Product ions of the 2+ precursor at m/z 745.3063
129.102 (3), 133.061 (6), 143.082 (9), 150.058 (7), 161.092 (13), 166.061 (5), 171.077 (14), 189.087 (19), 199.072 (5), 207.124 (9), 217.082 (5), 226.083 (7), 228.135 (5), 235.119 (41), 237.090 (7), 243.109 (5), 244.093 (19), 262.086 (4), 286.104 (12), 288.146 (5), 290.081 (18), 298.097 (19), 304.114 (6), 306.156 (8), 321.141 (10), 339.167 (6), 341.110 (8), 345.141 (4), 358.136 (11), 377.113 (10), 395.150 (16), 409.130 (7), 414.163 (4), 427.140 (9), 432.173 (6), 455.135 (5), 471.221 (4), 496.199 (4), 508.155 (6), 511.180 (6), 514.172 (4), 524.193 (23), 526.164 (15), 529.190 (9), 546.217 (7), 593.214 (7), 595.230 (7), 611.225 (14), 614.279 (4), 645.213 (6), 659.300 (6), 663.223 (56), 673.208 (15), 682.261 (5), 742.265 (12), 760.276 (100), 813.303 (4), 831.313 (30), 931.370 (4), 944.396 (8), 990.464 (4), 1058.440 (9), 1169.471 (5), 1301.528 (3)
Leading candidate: STDQNLAPHC[+57.0215]ESM
Chance of being right: 99%
Next best: nothing close
Modified residues: carbamidomethylation on C10 | Explained intensity: 83% | Bond coverage: 10 of 12 | Protein match: Elongation factor G, mitochondrial (gfm-1, Q9XV52) | Protein positions: 429-441 | Measured neutral mass: 1488.598 Da | Residues whose order the peaks leave open: S1-T2, C10-E11
Fragment matches: y6 = 760.276; y5 = 663.223; PH internal = 235.119; y7 = 831.313; PHC[+57.0215]E internal = 524.193; HC[+57.0215] internal = 298.097; DQ internal = 244.093; b2 = 189.087; C[+57.0215]E internal = 290.081; PHC[+57.0215] internal = 395.150; y4 = 526.164; b2-H2O = 171.077; PHC[+57.0215]ES internal = 611.225; a2 = 161.092; b3-H2O = 286.104; y6-H2O = 742.265; DQN internal = 358.136; C[+57.0215]ES internal = 377.113; HC[+57.0215]E internal = 427.140; PH-CO internal = 207.124; y9 = 1058.440; b5-NH3 = 529.190; y8 = 944.396; APH internal = 306.156; y1 = 150.058; b5 = 546.217; y2 = 237.090; HC[+57.0215]E-H2O internal = 409.130; b3 = 304.114; b6 = 659.300; y4-H2O = 508.155; b4 = 432.173; y5-H2O = 645.213; QN internal = 243.109; y10-NH3 = 1169.471; TD-H2O internal = 199.072; NL internal = 228.135; TD internal = 217.082; b4-H2O = 414.163; HC[+57.0215]ES internal = 514.172; DQNL internal = 471.221; TDQ internal = 345.141; C[+57.0215]E-CO internal = 262.086; y7-H2O = 813.303; y11 = 1301.528

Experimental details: Material from Caenorhabditis elegans was analysed. Meiotic nuclei isolated from young adults; anti-HA immunoprecipitation of SYP-4::HA, SDS-PAGE, in-gel trypsin or chymotrypsin digestion; nanoLC C18 (HSS T3) coupled to Orbitrap Fusion Lumos, positive mode, data-dependent MS/MS; Mascot search with phospho (STY). Conditions of this sample: strain: syp-4::ha(ie29); gfp::cosa-1(meIs8); genotype: HA-tagged SYP-4, GFP-tagged COSA-1; material: meiotic nuclei from germline; time: young adult (48 hours after L1); medium: peptone-enriched nematode growth medium with E. coli OP50; treatment: bait: anti-HA antibody (SYP-4::HA); extract: anti-HA immunoprecipitation, in-gel digestion. The digestion used chymotrypsin.